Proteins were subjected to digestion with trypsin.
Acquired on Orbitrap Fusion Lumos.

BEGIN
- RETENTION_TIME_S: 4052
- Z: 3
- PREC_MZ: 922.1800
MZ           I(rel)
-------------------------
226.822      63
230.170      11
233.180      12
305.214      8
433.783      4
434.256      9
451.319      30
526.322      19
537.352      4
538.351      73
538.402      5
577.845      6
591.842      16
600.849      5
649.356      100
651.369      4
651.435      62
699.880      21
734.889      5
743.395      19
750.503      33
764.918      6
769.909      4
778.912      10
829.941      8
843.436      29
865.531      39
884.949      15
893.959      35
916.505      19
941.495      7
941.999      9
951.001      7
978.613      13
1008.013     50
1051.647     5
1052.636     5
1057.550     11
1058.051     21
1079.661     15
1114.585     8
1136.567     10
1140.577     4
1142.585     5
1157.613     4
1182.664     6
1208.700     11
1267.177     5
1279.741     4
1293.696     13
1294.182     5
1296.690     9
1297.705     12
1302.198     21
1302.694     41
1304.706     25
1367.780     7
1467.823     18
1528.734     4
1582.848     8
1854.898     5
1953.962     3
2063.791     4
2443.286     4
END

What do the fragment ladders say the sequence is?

The neutral mass calculated from the precursor m/z 922.1800 and charge 3+ is 2763.518 Da.

y fragments, read from the C-terminus, starting with one water and one proton (19.018):
y1 451.319: +432.301 = K(+304.21)
y2 538.351: +87.032 = S
y3 651.435: +113.084 = L/I
y4 750.503: +99.068 = V
y5 865.531: +115.028 = D
y6 978.613: +113.082 = L/I
y7 1079.661: +101.048 = T
y8 1208.700: +129.039 = E
y9 1279.741: +71.041 = A
y11 1467.823: +188.082 = a gap that fits S + T (order open)
y12 1582.848: +115.025 = maybe D
Subtracting the last y ion from MH+: 1181.68 = a gap of unknown composition

Series: b; read from: N-terminus; start: a proton (1.007):
b1 434.256: +433.249 = E with the terminal +304.21
b ion 1297.705: +863.449 = a gap of unknown composition

b 434.256 plus y 1582.848 differs from the neutral mass plus two protons by 748.43 = a gap of unknown composition

That gives [TMTpro]-E[748.43 Da][115.025 Da][188.082 Da]AETLDVLSK[TMTpro]; these steps do not settle the rest. L stands for leucine or isoleucine, which have the same mass.

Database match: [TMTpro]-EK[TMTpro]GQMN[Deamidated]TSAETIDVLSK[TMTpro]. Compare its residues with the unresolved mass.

K[TMTpro]GQM accounts for the 748.43 gap (calc. 748.423).
N[Deamidated] accounts for the 115.025 gap (calc. 115.027).
TS accounts for the 188.082 gap (calc. 188.080).
Peptide mass: 2763.515 Da (calculated).

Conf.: 99%
Peak assignments:
- y1 +K[TMTpro], 451.32
- y2 +S, 538.35
- y3 +L, 651.44
- y4 +V, 750.50
- y5 +D, 865.53
- y6 +I, 978.61
- y7 +T, 1079.66
- y8 +E, 1208.70
- y9 +A, 1279.74
- y11 +TS, 1467.82
- y12 +N[Deamidated], 1582.85
- b1 +[TMTpro]-E, 434.26
- b2++ +K[TMTpro], 433.78
- b4++ +GQ, 526.32
- b5++ +M, 591.84
- b6 +N[Deamidated], 1297.71
- b6++, 649.36
- b7++ +T, 699.88
- b8++ +S, 743.40
- b9++ +A, 778.91
- b10++ +E, 843.44
- b11++ +T, 893.96
- b13++ +ID, 1008.01
- b14++ +V, 1057.55
- b16++ +LS, 1157.61
- b8-NH3++, 734.89
- b9-H2O++, 769.91
- b11-H2O++, 884.95
- b12-H2O++, 941.50
- precursor-NH3+++, 916.51
- tag ion, 305.21
- b12-H2O++ isotope, 942.00
- b14++ isotope, 1058.05